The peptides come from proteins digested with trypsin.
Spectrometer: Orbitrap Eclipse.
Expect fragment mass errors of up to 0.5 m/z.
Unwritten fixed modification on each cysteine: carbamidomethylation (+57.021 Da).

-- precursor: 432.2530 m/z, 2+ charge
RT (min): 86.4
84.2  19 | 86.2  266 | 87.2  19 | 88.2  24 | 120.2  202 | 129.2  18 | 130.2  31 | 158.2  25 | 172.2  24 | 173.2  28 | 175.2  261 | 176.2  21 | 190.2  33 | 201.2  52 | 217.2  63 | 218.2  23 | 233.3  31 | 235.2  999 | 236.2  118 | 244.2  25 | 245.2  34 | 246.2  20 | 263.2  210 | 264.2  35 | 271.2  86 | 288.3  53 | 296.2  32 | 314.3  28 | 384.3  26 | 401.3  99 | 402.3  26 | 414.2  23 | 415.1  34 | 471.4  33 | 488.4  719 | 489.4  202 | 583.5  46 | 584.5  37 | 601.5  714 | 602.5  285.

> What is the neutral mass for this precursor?
862.491 Da, obtained as 2 × (m/z − 1.00728).

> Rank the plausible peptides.
DFLSLLR
Probability correct: 99%

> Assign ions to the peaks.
{"235.2": "a2", "488.4": "y4", "601.5": "y5", "602.5": "y5 M+1", "86.2": "immonium L/I", "175.2": "y1", "263.2": "b2", "489.4": "y4 M+1", "120.2": "immonium F", "401.3": "y3", "271.2": "y2-NH3", "288.3": "y2", "583.5": "y5-H2O", "245.2": "b2-H2O", "471.4": "y4-NH3", "402.3": "y3 M+1", "384.3": "y3-NH3", "158.2": "y1-NH3", "88.2": "a1"}

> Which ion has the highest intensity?
The peak at m/z 235.2 is the ion a2, which here means the first 2 residues (DF), charge 1+, minus CO.

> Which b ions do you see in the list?
b2.

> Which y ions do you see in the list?
y1, y2, y3, y4 and y5.